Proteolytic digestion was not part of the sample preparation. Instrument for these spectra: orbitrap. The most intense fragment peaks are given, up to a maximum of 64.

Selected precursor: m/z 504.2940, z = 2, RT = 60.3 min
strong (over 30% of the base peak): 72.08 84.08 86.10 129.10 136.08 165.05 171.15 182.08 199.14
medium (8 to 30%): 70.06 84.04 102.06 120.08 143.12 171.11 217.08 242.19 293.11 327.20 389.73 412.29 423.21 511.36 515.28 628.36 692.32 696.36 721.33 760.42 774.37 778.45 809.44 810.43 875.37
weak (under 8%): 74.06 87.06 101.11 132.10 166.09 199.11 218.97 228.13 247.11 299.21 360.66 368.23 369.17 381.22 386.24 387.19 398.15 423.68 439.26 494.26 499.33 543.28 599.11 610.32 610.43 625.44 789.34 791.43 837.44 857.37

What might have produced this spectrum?
#1 VVIKAVSEY - 0.99

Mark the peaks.
72.08: imm(V)
84.04: imm(E-H2O)
84.08: imm(K-NH3)
86.10: imm(L/I)
101.11: imm(K)
102.06: imm(E)
136.08: imm(Y)
143.12: internal AV-CO
171.11: internal AV
171.15: a2
182.08: y1
199.14: b2
217.08: internal SE
242.19: internal IK
293.11: y2-H2O
299.21: internal KAV
386.24: internal KAVS
387.19: internal AVSE
398.15: y3
412.29: internal VIKA
511.36: b5
610.43: b6
696.36: y6
791.43: y7-H2O
809.44: y7

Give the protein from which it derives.
Constitutive coactivator of PPAR-gamma-like protein 2 (FAM120C, Q9NX05), residues 356 to 364.

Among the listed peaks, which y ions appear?
y1, y3, y6 and y7.

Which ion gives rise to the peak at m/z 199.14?
For m/z 199.14, the assignment is b2: the first 2 residues (VV), charge 1+.